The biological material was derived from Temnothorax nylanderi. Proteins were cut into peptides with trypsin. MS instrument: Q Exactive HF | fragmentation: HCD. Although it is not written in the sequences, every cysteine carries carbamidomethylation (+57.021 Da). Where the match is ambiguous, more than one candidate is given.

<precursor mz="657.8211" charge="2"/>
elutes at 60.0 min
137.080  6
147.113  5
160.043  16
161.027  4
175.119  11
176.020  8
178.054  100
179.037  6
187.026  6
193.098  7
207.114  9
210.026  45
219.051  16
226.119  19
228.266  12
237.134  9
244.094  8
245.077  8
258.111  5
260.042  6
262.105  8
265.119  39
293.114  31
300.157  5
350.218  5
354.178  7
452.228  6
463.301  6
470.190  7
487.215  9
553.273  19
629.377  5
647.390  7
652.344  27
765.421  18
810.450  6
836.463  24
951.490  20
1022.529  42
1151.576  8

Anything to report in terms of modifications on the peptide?
Negative.

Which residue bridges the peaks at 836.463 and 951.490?
The gap comes to 115.027. The residue that fits is aspartate (D), residue mass 115.027.

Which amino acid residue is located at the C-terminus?
Arginine, symbol R.

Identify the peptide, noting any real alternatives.
* YEADALVTYNR (confidence 99%)

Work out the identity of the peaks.
175.119: y1; 258.111: internal-ADA; 265.119: a2; 293.114: b2; 300.157: internal-DAL; 452.228: y3; 553.273: y4; 652.344: y5; 765.421: y6; 836.463: y7; 951.490: y8; 1022.529: y9; 1151.576: y10